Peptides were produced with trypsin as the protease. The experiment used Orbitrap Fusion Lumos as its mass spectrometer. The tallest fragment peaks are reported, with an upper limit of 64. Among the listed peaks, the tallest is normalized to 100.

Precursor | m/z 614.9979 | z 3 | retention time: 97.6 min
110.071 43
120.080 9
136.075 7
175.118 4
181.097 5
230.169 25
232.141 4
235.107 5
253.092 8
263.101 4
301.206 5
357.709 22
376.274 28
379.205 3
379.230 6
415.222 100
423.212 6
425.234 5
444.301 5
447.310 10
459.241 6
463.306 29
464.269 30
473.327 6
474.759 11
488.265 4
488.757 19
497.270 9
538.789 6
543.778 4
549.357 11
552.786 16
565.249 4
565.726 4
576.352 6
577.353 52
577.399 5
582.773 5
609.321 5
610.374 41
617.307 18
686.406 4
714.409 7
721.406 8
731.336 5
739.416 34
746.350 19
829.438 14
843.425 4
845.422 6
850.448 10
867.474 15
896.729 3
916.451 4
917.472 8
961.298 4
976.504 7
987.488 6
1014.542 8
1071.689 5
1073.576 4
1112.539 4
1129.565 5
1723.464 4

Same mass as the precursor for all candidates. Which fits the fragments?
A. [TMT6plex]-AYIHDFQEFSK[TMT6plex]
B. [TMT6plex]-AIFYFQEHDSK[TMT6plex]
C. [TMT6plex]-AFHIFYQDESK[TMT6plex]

Option: A; peptide: [TMT6plex]-AYIHDFQEFSK[TMT6plex]. Ion matches (b and y): 18 for A, 3 for B and 3 for C.

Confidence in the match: firm, 99%
Peak annotations:
415.222  b5^2
577.353  b3
110.071  imm(H)
610.374  y3
739.416  y4
464.269  b2
463.306  y2
376.274  y1
230.169  whole tag
357.709  b4^2
488.757  b6^2
617.307  b8^2
552.786  b7^2
867.474  y5
829.438  b5
549.357  a3
850.448  y5-17
120.080  imm(F)
721.406  y4-18
253.092  HD internal
1014.542  y6
136.075  imm(Y)
976.504  b6
714.409  b4
425.234  y5-18^2
235.107  FS internal
301.206  b1
609.321  prec-17^3
1129.565  y7
543.778  b7-18^2
263.101  DF internal
1112.539  y7-17